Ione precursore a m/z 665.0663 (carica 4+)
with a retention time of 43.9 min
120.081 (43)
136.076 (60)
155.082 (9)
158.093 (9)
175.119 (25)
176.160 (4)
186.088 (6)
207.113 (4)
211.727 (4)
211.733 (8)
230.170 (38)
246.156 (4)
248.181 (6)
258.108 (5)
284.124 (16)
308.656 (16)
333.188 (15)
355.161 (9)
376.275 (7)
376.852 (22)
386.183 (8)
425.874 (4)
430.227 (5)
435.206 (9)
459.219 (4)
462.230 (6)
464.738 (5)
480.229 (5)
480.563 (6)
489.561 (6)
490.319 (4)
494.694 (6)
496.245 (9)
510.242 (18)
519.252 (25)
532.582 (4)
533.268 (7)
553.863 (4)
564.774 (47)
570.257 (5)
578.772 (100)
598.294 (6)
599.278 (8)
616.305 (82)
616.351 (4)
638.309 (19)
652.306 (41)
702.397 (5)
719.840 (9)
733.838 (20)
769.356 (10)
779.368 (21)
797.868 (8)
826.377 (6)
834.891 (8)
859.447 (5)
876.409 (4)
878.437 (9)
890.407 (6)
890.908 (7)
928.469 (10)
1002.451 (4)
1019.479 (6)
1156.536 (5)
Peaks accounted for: imm F 120.08, imm Y 136.08, internal PG 155.08, y1-17 158.09, y1 175.12, internal GQ 186.09, intact tag 230.17, internal GEA 258.11, internal PGE 284.12, y6^2+ 308.66, y3 333.19, internal PGEA 355.16, b7^3+ 386.18, b5^2+ 430.23, b8^3+ 435.21, y4 462.23, b9^3+ 489.56, b6^2+ 510.24, y5 519.25, b7-17^2+ 570.26, b7^2+ 578.77, y6-18 598.29, y6-17 599.28, y6 616.31, b8^2+ 652.31, b9^2+ 733.84, b10^2+ 769.36, y7 779.37, b11^2+ 797.87, b12^2+ 826.38, b5 859.45, y8 878.44, b13^2+ 890.41, b13^2+ isotope 890.91, b6-17 1002.45, b6 1019.48, b7 1156.54
Candidate: [+229.1629]-TRENEC[+57.0215]HFYAGGQVYPGEASR
How sure: very strong, 99%
Runners-up: nothing close
PTMs: a TMT 6/10/11-plex tag on the N-terminus and carbamidomethylation on C6 | Theoretical neutral mass: 2656.2291 Da | Mass error: +2.6 ppm | Matched intensity: 75% | Bonds covered: 15 of 20 | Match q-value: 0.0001 | From protein: Peroxiredoxin-4 (Prdx4, O08807) | Position in protein: 49-69 | Species: Mus musculus | Neutral mass: 2656.236 Da | Residues whose order the peaks leave open: T1-E5, A19-S20

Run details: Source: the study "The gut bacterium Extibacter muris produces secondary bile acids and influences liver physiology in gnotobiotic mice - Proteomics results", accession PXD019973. Derived from Mus musculus. Sample conditions: material: liver. Proteins were cut into peptides with trypsin. Instrument | Q Exactive HF.